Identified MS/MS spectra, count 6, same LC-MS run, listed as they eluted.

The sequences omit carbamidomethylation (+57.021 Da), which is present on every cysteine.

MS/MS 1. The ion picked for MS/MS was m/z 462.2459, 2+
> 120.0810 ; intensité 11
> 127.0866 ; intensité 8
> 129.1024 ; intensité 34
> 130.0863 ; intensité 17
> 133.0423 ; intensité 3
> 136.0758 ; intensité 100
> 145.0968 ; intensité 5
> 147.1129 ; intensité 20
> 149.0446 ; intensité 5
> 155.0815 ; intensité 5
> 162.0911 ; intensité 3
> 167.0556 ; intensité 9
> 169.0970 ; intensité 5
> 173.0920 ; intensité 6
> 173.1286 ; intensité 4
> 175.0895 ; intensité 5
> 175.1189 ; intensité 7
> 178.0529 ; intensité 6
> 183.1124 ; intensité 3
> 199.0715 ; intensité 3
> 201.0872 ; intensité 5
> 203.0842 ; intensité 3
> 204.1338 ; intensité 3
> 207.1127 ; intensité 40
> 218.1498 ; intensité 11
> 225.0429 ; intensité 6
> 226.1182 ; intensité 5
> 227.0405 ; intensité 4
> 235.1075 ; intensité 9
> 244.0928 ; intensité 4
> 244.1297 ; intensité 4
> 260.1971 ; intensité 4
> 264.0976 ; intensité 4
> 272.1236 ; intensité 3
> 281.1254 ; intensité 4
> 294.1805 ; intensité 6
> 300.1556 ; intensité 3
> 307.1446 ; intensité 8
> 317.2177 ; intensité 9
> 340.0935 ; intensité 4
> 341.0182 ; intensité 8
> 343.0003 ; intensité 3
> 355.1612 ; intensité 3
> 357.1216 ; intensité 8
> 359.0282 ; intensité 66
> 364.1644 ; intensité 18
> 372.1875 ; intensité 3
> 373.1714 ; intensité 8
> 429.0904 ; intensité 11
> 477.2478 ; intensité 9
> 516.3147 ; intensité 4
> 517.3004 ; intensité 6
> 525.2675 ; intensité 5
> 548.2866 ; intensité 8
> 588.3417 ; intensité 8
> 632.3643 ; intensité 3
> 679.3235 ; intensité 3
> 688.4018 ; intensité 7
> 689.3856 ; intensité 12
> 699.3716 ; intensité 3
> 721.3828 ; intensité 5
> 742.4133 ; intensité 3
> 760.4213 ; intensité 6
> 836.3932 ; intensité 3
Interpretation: YATAAQ[Deamidated]VAK
Assignment confidence: 98%
Elemental formula: C41H66N10O14
Peak annotations:
136.0758: immonium Y
207.1127: a2
129.1024: y1-H2O
147.1129: y1
130.0863: y1-NH3
689.3856: y7
218.1498: y2
235.1075: b2
317.2177: y3
373.1714: int TAAQ[Deamidated]
588.3417: y6
517.3004: y5
760.4213: y8
226.1182: int ATA-H2O
244.1297: int ATA
300.1556: int AQ[Deamidated]V
272.1236: int AAQ[Deamidated]
742.4133: y8-H2O

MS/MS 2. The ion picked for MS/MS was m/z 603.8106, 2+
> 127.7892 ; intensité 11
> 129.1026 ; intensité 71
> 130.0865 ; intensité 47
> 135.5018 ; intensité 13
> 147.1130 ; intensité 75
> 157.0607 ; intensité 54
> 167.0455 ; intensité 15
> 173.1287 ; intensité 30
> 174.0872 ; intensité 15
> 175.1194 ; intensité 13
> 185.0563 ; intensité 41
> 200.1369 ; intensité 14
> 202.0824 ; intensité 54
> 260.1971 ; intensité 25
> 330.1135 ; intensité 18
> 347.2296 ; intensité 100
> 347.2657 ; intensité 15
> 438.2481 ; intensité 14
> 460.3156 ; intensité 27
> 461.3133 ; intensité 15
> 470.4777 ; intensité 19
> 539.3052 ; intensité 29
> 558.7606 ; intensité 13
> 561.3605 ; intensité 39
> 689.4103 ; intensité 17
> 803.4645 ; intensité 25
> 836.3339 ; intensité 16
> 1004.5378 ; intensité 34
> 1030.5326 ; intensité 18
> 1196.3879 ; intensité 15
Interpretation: SNSNNQTISLK selected as M+1
Assignment confidence: 99%
Elemental formula: C48H84N16O20
Peak annotations:
347.2296: y3
147.1130: y1
129.1026: y1-H2O
202.0824: b2
130.0865: y1-NH3
185.0563: b2-NH3
561.3605: y5
1004.5378: y9
460.3156: y4
260.1971: y2
803.4645: y7
174.0872: a2

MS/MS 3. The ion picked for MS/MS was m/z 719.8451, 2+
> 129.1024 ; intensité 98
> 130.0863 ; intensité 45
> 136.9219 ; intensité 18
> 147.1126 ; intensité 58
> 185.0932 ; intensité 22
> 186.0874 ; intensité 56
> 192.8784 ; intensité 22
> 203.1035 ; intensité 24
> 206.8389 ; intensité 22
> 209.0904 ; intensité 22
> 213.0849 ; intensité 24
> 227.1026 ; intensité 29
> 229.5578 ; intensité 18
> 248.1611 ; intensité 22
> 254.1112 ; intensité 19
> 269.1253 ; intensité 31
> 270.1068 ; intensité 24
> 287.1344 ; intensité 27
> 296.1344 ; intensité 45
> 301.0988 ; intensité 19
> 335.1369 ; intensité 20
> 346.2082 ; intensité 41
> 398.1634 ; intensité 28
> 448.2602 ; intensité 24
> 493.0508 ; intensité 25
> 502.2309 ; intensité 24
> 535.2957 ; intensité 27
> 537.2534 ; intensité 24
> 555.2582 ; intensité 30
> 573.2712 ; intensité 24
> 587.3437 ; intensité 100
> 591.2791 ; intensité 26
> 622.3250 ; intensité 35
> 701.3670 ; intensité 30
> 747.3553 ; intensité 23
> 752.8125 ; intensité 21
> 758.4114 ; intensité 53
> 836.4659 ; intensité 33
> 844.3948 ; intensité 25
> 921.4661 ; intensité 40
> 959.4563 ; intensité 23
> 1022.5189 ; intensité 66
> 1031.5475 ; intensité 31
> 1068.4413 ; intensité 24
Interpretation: ANTETYGNPEITK selected as M+1
Assignment confidence: 99%
Elemental formula: C61H96N16O24
Peak annotations:
587.3437: y5
129.1024: y1-H2O
1022.5189: y9
147.1126: y1
186.0874: b2
758.4114: y7
130.0863: y1-NH3
921.4661: y8
269.1253: b3-H2O
398.1634: b4-H2O
287.1344: b3
270.1068: b3-NH3
248.1611: y2
335.1369: int YGN

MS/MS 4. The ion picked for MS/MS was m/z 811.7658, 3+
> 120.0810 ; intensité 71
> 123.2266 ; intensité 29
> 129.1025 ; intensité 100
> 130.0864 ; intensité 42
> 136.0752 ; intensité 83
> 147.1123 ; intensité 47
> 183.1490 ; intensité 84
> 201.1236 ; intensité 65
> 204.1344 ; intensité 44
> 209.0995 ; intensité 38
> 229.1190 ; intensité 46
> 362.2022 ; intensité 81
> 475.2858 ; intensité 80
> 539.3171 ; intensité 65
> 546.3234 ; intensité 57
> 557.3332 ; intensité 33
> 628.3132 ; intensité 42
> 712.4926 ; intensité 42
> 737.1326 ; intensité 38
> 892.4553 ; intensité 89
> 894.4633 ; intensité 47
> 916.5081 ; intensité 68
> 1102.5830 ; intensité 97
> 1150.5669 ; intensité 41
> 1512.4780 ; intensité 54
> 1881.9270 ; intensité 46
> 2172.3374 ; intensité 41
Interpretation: EVTKVPVYVAEDPISCVALGTGK selected as M+1
Assignment confidence: 99%
Elemental formula: C108H178N26O35S
Peak annotations:
129.1025: y1-H2O
1102.5830: y11
892.4553: y9
136.0752: immonium Y
362.2022: y4
475.2858: y5
916.5081: b8
539.3171: b5-H2O
201.1236: a2
546.3234: y6
147.1123: y1
229.1190: b2
204.1344: y2
130.0864: y1-NH3
628.3132: int PISCVA
557.3332: b5

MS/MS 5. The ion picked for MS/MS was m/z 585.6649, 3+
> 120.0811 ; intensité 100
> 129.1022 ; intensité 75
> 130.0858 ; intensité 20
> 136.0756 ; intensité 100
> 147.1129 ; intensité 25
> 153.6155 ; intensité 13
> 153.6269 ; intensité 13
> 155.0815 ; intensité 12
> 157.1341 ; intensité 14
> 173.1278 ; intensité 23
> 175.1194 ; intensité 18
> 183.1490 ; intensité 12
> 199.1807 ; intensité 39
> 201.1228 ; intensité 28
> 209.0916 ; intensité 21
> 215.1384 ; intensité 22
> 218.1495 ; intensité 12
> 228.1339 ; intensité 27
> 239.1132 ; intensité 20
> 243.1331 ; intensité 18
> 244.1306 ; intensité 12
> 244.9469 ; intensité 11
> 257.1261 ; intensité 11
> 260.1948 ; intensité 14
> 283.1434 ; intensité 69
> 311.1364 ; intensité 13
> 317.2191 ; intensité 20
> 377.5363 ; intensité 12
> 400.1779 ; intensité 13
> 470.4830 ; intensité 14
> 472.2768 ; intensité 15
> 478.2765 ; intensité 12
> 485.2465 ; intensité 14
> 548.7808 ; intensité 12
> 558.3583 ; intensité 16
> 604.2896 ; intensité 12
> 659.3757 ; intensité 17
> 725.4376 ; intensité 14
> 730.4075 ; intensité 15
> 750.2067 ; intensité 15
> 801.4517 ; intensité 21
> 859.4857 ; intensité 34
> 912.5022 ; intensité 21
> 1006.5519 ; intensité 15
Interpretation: QQIAASQIIAGDLGAVAK selected as M+1
Assignment confidence: 90%
Elemental formula: C76H132N22O25
Peak annotations:
129.1022: y1-H2O
201.1228: y2-NH3
147.1129: y1
801.4517: y9
239.1132: b2-H2O
130.0858: y1-NH3
317.2191: y3
558.3583: y6
730.4075: y8
1006.5519: b10-H2O
218.1495: y2
257.1261: b2

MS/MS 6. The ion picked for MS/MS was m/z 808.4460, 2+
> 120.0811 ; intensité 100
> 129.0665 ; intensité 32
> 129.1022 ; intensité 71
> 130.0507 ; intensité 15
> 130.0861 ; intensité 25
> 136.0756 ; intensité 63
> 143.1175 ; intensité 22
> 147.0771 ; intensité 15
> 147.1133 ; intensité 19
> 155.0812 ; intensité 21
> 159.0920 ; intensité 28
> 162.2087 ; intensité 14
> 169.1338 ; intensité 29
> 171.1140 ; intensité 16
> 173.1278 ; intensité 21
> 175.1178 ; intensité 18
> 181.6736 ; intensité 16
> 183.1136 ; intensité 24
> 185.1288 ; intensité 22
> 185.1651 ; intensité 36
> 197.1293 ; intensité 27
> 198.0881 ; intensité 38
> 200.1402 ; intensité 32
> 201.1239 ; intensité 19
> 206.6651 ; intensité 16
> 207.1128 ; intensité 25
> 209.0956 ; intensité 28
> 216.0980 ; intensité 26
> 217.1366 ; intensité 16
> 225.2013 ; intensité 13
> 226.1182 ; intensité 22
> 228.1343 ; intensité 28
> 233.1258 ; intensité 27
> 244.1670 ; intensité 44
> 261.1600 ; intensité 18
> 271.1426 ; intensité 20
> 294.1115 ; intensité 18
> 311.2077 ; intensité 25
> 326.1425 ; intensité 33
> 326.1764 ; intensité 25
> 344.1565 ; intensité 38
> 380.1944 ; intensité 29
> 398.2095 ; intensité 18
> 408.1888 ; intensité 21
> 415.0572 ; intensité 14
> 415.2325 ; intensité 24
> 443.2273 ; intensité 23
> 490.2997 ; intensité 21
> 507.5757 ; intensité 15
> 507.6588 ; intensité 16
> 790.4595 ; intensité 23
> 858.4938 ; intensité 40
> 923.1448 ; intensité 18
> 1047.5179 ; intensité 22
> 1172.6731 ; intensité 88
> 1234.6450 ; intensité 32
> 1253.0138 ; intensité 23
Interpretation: AGSQVPFSSINLGIPK selected as M+1
Assignment confidence: 85%
Elemental formula: C73H119N19O22
Peak annotations:
120.0811: immonium F
1172.6731: y11
129.1022: y1-H2O
244.1670: y2
198.0881: b3-H2O
344.1565: b4
129.0665: b2
216.0980: b3
130.0861: y1-NH3
415.2325: a5
443.2273: b5
147.1133: y1

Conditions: The sample: organism: Clostridium kluyveri-dominated enrichment culture; material: cell pellet; medium: mineral medium. Protease used: trypsin. Recorded with HCD fragmentation (instrument: Q Exactive).